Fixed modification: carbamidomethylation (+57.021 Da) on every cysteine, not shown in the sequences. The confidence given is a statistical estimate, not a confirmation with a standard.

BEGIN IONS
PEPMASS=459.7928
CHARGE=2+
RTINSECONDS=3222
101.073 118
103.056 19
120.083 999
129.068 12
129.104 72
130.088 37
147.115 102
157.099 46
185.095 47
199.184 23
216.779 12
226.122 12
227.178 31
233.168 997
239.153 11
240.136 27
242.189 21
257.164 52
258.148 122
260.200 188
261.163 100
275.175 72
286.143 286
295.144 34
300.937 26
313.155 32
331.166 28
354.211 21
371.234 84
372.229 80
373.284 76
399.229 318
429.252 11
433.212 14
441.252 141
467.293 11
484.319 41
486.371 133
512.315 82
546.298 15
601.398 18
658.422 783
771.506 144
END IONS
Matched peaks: 147.115: y1, 260.200: y2, 373.284: y3, 486.371: y4, 601.398: y5, 658.422: y6, 771.506: y7, 261.163: b2, 433.212: b4, 546.298: b5, 129.104: y1-H2O, 130.088: y1-NH3, 242.189: y2-H2O, 233.168: a2, 199.184: int. II-CO, 227.178: int. II, 286.143: int. IGD, 399.229: int. IGDI, 120.083: Imm-F
Peptide call: FIGDIIIK (almost certain, 99%)
Mods: none; Molecular formula: C45H75N9O11; Theoretical neutral mass: 917.5586 Da; Mass error: +13.5 ppm; Backbone bonds with an ion: 7 of 7; From protein: Lipid II isoglutaminyl synthase (glutamine-hydrolyzing) subunit GatD (gatD, A0AAW9JP94); Residues: 130-137; Precursor neutral mass: 917.571 Da

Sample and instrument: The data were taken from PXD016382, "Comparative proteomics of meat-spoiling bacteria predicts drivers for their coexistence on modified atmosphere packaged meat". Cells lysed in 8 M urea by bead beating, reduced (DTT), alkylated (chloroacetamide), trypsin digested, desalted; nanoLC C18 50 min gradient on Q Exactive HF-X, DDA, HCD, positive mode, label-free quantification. The digesting enzyme was trypsin. The measurements used Q Exactive HF-X as the mass spectrometer and HCD for fragmentation.